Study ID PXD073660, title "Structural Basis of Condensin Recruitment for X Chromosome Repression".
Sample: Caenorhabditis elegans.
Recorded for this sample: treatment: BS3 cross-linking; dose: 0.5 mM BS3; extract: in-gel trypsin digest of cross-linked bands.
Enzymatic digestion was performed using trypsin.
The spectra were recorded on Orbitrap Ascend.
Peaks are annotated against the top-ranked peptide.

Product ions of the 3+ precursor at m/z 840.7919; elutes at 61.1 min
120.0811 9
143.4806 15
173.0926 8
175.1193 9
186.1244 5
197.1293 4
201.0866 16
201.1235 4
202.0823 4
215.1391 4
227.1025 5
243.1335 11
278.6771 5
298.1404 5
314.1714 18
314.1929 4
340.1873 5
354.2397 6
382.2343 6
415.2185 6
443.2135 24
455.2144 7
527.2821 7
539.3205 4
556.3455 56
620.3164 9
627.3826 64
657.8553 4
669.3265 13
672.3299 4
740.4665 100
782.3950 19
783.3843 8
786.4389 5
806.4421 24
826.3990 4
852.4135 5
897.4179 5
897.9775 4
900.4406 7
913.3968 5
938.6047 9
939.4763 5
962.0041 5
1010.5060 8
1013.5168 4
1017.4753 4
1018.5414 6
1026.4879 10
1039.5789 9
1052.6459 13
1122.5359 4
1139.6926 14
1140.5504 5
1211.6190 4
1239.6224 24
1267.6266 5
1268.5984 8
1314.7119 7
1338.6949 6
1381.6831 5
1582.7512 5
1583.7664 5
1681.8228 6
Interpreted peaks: {"556.3455": "y4", "278.6771": "y4^2", "627.3826": "y5", "740.4665": "y6", "938.6047": "y8", "1052.6459": "y9", "1139.6926": "y10", "1039.5789": "y19^2", "201.0866": "b2", "314.1714": "b3", "443.2135": "b4", "782.3950": "b7", "897.4179": "b8", "1010.5060": "b9", "1268.5984": "b12", "1381.6831": "b13", "1582.7512": "b15", "1681.8228": "b16", "539.3205": "y4-17", "173.0926": "a2", "415.2185": "a4", "201.1235": "internal LS", "202.0823": "internal SN", "215.1391": "internal EI-28", "227.1025": "internal EP", "243.1335": "internal EI", "340.1873": "internal IEP", "455.2144": "internal PEID", "1583.7664": "b15 iso1"}
Candidate peptides: {"AEIEPEIDLSNGLSNVVIAPK[Formyl]RK": "good, 90%"}
Monoisotopic mass: 2519.3595 Da; Explained intensity: 64%; Bonds covered: 14 of 22; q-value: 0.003; Taxon: Caenorhabditis elegans; Order taken from the database: A1-E2, P5-I7, S10-G12, P20-K23